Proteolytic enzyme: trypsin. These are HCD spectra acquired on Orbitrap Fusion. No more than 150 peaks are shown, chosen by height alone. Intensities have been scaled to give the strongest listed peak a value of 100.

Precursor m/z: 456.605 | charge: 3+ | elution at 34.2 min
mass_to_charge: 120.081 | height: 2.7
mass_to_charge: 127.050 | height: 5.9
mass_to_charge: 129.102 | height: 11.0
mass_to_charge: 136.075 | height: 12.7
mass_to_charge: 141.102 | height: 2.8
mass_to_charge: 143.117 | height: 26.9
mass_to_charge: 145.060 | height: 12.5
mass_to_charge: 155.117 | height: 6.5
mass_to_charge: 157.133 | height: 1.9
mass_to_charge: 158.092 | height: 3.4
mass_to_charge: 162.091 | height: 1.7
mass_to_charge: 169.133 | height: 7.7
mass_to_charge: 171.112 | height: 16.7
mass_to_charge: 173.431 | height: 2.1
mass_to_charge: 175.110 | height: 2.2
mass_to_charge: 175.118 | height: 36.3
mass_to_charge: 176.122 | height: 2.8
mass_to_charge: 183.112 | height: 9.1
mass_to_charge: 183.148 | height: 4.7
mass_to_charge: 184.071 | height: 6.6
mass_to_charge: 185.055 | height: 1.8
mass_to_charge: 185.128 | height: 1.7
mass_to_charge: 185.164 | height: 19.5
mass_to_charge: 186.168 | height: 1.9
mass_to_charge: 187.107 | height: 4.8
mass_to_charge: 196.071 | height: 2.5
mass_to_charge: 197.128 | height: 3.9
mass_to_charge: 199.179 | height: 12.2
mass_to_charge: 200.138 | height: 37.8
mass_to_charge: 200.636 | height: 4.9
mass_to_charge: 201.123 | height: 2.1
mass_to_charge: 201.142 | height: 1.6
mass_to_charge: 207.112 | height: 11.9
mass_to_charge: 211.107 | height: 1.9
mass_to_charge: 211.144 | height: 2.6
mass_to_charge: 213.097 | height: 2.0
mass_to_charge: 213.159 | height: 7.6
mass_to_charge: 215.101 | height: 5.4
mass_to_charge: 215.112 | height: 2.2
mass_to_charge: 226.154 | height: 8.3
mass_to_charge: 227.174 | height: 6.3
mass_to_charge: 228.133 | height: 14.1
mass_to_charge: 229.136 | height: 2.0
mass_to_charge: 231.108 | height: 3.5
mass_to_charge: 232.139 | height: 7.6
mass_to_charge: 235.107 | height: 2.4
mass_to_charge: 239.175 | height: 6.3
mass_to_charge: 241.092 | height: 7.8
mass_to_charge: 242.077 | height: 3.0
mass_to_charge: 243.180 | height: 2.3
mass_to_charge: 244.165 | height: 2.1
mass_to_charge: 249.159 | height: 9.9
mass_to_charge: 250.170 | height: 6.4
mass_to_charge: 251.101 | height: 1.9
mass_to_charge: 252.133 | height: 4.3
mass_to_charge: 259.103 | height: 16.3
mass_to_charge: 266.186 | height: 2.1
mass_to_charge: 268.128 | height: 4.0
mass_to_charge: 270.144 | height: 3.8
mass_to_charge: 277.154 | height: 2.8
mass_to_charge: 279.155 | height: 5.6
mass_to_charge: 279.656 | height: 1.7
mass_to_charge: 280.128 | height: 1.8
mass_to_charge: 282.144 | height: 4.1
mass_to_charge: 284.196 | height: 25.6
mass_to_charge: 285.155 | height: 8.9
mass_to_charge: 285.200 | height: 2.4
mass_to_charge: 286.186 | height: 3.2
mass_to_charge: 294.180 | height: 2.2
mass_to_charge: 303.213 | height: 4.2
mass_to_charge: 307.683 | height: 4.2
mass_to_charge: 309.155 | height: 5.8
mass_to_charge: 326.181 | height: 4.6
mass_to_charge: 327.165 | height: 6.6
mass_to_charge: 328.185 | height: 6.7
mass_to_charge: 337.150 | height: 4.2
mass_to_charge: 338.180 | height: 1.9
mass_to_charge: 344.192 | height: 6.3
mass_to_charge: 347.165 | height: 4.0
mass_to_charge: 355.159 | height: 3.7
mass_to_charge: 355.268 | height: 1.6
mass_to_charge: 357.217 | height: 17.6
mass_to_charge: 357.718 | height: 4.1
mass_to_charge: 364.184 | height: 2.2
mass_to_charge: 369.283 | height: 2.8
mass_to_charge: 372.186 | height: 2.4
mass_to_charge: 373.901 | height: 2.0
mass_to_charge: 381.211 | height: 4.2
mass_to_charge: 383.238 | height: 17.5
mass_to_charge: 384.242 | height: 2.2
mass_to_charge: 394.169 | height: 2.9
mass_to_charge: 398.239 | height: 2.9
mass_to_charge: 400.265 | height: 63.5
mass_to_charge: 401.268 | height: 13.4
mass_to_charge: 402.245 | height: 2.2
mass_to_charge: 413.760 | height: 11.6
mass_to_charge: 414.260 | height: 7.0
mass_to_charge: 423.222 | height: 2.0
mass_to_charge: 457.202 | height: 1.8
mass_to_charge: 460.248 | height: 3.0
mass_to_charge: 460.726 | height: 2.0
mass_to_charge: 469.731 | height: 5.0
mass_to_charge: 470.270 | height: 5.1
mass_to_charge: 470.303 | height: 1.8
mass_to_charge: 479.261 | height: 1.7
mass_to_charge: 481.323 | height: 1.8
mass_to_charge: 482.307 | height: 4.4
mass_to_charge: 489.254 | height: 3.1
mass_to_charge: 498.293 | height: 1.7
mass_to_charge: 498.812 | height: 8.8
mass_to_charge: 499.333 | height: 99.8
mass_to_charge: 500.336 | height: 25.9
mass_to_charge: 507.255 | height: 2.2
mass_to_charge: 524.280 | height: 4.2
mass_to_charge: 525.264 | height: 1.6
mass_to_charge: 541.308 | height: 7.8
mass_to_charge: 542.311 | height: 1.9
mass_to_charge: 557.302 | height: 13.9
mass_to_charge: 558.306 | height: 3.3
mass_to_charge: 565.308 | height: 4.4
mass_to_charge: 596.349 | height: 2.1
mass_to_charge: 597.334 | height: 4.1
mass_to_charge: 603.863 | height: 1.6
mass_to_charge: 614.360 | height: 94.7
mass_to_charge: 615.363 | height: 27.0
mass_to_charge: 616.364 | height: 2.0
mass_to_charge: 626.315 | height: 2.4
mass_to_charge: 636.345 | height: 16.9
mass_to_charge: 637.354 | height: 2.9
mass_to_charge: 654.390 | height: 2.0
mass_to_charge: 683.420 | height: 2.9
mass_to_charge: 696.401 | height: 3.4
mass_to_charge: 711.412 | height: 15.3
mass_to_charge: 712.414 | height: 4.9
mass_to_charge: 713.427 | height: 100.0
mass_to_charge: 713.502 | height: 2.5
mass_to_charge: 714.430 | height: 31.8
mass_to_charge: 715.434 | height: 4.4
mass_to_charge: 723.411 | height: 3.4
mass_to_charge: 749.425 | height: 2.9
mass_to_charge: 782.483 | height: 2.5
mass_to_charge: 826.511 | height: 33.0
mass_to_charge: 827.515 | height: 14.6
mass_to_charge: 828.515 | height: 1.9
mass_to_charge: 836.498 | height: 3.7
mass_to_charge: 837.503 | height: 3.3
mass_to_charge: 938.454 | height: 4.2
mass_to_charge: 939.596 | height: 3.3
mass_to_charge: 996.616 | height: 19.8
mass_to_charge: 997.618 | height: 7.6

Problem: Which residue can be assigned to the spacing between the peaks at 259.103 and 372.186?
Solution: The spacing comes out at 113.083. That corresponds to leucine or isoleucine (L/I), residue mass 113.084.

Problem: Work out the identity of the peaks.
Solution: 127.050 b2-H2O, 143.117 internal IG-CO, 145.060 b2, 158.092 y1-NH3, 169.133 internal VP-CO, 171.112 internal IG, 175.118 y1, 176.122 y1 iso1, 185.164 internal IV-CO, 186.168 internal IV-CO iso1, 187.107 internal VD-CO, 197.128 internal VP, 199.179 internal LI-CO, 200.138 internal NI-CO, 200.636 y3++, 201.142 internal NI-CO iso1, 213.159 internal IV, 215.101 internal VD, 226.154 internal PK, 227.174 internal LI, 228.133 internal NI, 229.136 internal NI iso1, 231.108 a3, 241.092 b3-H2O, 242.077 b3-NH3, 250.170 y4++, 259.103 b3, 284.196 internal IGL, 285.155 internal NIG, 285.200 y2-H2O, 286.186 y2-NH3, 303.213 y2, 307.683 y5++, 328.185 internal IVD, 344.192 a4, 355.159 b4-NH3, 357.217 y6++, 357.718 y6++ iso1, 372.186 b4, 383.238 y3-NH3, 384.242 y3-NH3 iso1, 398.239 internal NIGL, 400.265 y3, 401.268 y3 iso1, 413.760 y7++, 414.260 y7++ iso1, 470.303 y8++, 481.323 y4-H2O, 482.307 y4-NH3, 498.812 y9++, 499.333 y4, 500.336 y4 iso1, 524.280 b6-H2O, 525.264 b6-NH3, 596.349 y5-H2O, 597.334 y5-NH3, 603.863 y11-NH3++, 614.360 y5, 615.363 y5 iso1, 616.364 y5 iso2, 696.401 y6-NH3, 713.427 y6, 714.430 y6 iso1, 715.434 y6 iso2, 826.511 y7, 827.515 y7 iso1, 828.515 y7 iso2, 939.596 y8, 996.616 y9, 997.618 y9 iso1

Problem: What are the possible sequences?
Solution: GSNIGLIVDVPKR - near certain, 99%

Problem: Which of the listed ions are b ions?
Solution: b2, b3 and b4.

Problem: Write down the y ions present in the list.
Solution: y1, y2, y3, y4, y5, y6, y7, y8 and y9.

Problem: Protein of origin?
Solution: Glucan endo-1,3-beta-D-glucosidase (Glu2, Q9XFW8, Beta vulgaris), residues 74 to 86.